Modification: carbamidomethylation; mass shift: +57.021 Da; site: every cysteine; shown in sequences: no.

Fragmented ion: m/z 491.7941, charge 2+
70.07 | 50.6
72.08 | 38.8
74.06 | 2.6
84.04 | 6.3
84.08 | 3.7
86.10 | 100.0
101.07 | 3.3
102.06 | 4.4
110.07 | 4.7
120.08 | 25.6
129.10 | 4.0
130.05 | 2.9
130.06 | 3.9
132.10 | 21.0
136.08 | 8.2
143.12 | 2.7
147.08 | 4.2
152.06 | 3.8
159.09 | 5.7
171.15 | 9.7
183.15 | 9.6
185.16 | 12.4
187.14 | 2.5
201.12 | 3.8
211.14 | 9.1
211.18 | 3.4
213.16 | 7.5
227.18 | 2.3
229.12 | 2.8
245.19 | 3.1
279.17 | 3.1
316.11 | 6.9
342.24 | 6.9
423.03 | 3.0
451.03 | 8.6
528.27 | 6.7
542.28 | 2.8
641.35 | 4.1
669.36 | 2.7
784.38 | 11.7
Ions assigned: 132.10 y1 | 245.19 y2 | 342.24 y3 | 213.16 b2 | 528.27 b5 | 641.35 b6 | 227.18 y2-H2O | 185.16 a2 | 183.15 internal-IP-CO | 201.12 internal-DI-CO | 211.14 internal-IP | 229.12 internal-DI | 316.11 internal-AED | 70.07 imm(P) | 72.08 imm(V) | 84.04 imm(E-H2O) | 86.10 imm(L/I) | 102.06 imm(E)
Best candidate: LVAEDIPLL, 0.75
Neutral mass: 981.574 Da

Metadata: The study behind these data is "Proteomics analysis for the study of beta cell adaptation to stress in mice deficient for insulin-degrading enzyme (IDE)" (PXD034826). Organism of origin: Mus musculus. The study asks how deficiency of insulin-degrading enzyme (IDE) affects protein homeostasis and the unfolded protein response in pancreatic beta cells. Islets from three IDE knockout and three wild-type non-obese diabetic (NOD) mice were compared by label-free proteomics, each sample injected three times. Cleaved with trypsin. MS/MS acquired on timsTOF. Multiply charged fragments may be listed at their singly charged m/z, since the data were charge-deconvoluted.